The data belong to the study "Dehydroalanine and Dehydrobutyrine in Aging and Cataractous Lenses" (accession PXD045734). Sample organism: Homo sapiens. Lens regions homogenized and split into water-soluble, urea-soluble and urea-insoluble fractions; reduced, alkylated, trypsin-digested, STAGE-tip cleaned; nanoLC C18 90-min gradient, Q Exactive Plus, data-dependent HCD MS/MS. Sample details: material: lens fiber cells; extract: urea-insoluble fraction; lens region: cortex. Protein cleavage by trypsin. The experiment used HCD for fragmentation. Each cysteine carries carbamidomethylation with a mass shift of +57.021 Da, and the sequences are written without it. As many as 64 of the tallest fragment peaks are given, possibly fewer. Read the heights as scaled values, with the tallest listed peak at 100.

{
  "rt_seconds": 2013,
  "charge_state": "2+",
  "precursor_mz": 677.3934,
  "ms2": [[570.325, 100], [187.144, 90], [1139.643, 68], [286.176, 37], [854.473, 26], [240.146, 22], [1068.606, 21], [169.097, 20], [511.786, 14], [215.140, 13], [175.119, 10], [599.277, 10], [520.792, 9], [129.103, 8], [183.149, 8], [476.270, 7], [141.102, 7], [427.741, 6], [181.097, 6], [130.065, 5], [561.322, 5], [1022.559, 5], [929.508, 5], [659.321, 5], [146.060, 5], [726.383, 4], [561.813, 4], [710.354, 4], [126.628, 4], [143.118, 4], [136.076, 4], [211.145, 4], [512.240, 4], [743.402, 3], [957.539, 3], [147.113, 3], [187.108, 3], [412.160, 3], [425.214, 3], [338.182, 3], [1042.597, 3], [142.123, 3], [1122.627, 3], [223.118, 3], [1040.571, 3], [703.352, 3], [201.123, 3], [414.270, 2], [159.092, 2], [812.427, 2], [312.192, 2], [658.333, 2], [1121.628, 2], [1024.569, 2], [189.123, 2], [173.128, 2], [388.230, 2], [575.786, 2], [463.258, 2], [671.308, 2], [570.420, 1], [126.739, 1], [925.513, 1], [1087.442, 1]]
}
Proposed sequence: TIPITREEKPAV [99%]
Modified residues: none
Calculated mass: 1352.7664 Da
Precursor error: +4.3 ppm
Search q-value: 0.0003
From protein: Alpha-crystallin B chain (CRYAB, P02511)
Protein positions: 158-169
Species: Homo sapiens
Precursor neutral mass: 1352.772 Da
Peaks accounted for: 141.102 -> internal PA-CO; 169.097 -> internal PA; 183.149 -> internal IP-CO; 187.144 -> a2; 189.123 -> y2; 211.145 -> internal IP; 215.140 -> b2; 286.176 -> y3; 312.192 -> b3; 414.270 -> y4; 561.322 -> y10-H2O++; 561.813 -> y10-NH3++; 570.325 -> y10++; 726.383 -> internal PITREE; 929.508 -> y8; 1042.597 -> y9; 1068.606 -> b9; 1121.628 -> y10-H2O; 1122.627 -> y10-H2O M+1; 1139.643 -> y10